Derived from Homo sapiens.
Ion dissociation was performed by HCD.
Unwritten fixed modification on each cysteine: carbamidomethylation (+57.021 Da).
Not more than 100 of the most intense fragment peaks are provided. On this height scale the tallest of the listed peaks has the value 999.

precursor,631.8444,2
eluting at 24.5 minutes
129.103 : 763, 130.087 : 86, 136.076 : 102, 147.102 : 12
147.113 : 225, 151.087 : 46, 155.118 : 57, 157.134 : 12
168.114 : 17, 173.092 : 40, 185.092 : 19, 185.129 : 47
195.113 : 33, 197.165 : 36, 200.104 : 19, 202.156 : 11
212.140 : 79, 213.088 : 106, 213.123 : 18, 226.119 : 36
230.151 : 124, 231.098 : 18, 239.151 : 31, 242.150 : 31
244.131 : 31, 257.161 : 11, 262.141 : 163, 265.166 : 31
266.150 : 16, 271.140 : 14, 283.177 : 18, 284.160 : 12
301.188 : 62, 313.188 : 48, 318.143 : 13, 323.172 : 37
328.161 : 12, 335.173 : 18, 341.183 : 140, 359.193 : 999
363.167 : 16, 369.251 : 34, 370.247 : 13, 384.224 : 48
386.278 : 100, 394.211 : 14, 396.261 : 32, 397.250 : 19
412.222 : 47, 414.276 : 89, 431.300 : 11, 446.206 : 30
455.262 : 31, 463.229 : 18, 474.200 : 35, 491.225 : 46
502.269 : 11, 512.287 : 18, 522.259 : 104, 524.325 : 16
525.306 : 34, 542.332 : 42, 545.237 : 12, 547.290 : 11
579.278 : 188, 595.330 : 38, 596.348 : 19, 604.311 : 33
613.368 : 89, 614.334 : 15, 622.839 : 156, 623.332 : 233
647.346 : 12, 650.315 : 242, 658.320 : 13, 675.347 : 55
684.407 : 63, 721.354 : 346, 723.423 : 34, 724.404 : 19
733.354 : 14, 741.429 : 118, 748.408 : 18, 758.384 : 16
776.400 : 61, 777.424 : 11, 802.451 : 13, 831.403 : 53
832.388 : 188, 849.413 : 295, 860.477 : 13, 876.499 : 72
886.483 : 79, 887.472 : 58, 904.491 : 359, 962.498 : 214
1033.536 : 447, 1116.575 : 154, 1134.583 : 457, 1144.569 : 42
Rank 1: KTAIQAAGYPDK, probability 0.99
Mods: none
Formula: C56H91N15O18
Mass error: +6.0 ppm
Intensity explained: 87%
Protein: Beta-enolase (ENO3, P13929)
Measured neutral mass: 1261.674 Da
Order not shown by the fragments: none
Fragment assignments: 359.193 is y3, 129.103 is y1-H2O, 1134.583 is y11, 1033.536 is y10, 904.491 is b9, 721.354 is y7, 849.413 is y8, 650.315 is y6, 623.332 is prec-NH3 2+, 147.113 is y1, 962.498 is y9, 579.278 is y5, 832.388 is y8-NH3, 262.141 is y2, 622.839 is prec-H2O 2+, 1116.575 is b11, 341.183 is y3-H2O, 230.151 is b2, 741.429 is b8, 213.088 is int(PD), 522.259 is y4, 136.076 is immonium Y, 386.278 is a4, 414.276 is b4, 613.368 is b6, 130.087 is y1-NH3, 212.140 is b2-H2O, 886.483 is b9-H2O, 876.499 is a9, 684.407 is b7, 301.188 is b3, 887.472 is b9-NH3, 831.403 is y8-H2O, 313.188 is int(AIQ), 384.224 is int(AIQA), 185.129 is int(AI), 542.332 is b5, 173.092 is int(TA), 723.423 is b8-H2O, 525.306 is b5-NH3, 396.261 is b4-H2O, 242.150 is int(IQ), 244.131 is y2-H2O, 724.404 is b8-NH3, 397.250 is b4-NH3, 185.092 is int(PD-CO), 596.348 is b6-NH3, 200.104 is int(QA), 213.123 is b2-NH3, 283.177 is b3-H2O, 363.167 is int(AAGY), 524.325 is b5-H2O, 271.140 is int(QAA), 284.160 is b3-NH3, 157.134 is int(AI-CO), 328.161 is int(QAAG), 202.156 is a2